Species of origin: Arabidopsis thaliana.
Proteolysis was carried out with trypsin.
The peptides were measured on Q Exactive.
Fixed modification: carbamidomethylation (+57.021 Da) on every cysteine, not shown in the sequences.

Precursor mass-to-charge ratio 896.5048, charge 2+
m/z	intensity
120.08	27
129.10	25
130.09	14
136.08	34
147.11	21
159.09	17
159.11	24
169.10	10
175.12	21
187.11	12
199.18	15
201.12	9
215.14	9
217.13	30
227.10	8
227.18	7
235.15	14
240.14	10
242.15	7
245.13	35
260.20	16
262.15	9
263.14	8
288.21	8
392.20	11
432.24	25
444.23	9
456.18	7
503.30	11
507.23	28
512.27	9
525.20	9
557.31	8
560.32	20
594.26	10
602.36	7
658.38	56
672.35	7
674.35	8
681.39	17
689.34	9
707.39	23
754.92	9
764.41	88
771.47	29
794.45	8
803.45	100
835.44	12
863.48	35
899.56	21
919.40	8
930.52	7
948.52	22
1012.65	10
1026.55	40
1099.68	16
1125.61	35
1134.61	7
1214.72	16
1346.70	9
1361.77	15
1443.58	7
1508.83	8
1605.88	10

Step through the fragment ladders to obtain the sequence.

Precursor m/z 896.5048, charge 2+, neutral mass 1790.995 Da.

y ions read from the C-terminal end; the starting point is water plus a proton (19.018):
y1 147.11: +128.09 = K
y2 260.20: +113.09 = L/I
y? 658.38: +398.18 = residues left unassigned
y? 771.47: +113.09 = L/I
y? 899.56: +128.09 = K
y? 1012.65: +113.09 = L/I
y? 1099.68: +87.03 = S
y? 1214.72: +115.04 = D
y? 1361.77: +147.05 = F
y? 1508.83: +147.06 = F
y? 1605.88: +97.05 = P
The last y ion falls 186.12 short of MH+, which corresponds to residues left unassigned

Partial sequence: {186.12}PFFDSLKL{398.18}LK. I and L are not distinguished.

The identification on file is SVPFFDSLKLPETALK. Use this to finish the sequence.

186.12 Da is SV, whose residues add up to 186.100.
398.18 Da is PETA, whose residues add up to 398.180.
Peptide mass: 1790.982 Da (calculated).

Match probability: 99%
Explained peaks:
120.08  imm F
129.10  y1-H2O
130.09  y1-NH3
147.11  y1
159.11  a2
169.10  b2-H2O
187.11  b2
260.20  y2
392.20  internal-PFF
507.23  internal-PFFD
512.27  internal-PETAL
594.26  internal-PFFDS
658.38  y6
672.35  b12-NH3^2
681.39  y12^2
754.92  y13^2
771.47  y7
794.45  y14-H2O^2
803.45  y14^2
899.56  y8
1012.65  y9
1099.68  y10
1214.72  y11
1361.77  y12
1508.83  y13
1605.88  y14